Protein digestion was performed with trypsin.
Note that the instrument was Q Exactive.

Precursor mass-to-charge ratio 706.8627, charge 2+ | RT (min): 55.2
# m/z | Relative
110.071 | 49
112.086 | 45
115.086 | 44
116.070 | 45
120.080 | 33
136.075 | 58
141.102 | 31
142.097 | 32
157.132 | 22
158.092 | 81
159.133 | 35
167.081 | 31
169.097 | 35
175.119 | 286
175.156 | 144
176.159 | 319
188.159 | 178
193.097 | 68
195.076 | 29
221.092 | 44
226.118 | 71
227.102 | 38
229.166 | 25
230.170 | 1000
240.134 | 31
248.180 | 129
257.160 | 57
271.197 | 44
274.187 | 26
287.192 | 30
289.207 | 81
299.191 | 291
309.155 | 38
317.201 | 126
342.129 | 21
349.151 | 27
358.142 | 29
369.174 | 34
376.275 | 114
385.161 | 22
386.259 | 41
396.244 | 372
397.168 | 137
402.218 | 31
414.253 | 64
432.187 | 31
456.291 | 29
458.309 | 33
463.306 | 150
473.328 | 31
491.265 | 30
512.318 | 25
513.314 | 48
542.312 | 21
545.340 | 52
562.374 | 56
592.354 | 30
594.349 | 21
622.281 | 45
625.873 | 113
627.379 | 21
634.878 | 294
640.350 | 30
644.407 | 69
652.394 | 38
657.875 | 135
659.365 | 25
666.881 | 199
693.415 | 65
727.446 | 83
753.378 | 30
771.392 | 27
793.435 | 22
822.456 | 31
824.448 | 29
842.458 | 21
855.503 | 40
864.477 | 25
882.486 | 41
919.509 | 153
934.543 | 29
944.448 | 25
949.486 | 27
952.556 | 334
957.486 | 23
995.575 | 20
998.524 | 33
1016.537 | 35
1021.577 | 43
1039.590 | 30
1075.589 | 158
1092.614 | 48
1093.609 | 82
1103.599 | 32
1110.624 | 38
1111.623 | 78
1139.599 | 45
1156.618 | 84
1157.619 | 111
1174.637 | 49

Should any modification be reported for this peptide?
Yes, modified as follows: a TMT 6/10/11-plex tag on the N-terminus, phosphorylation on S1 and oxidation on M4.

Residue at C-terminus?
Arginine, i.e. R.

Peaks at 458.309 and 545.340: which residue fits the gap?
Peak-to-peak difference 87.031; matches serine (S), residue mass 87.032.

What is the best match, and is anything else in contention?
1) (tmt)-S(ph)PQM(ox)VSAIVR (0.99)

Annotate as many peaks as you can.
imm(R-NH3) 112.086
y1-NH3 158.092
y1 175.119
cleaved tag 230.170
y2-NH3 257.160
y2 274.187
a1 369.174
b2-H3PO4 396.244
b1 397.168
y4 458.309
y5 545.340
b3 622.281
y6-NH3 627.379
y6 644.407
precursor-H3PO4 2+ 657.875
y7-CH4SO 727.446
y8-CH4SO 855.503
y8 919.509
y9-CH4SO 952.556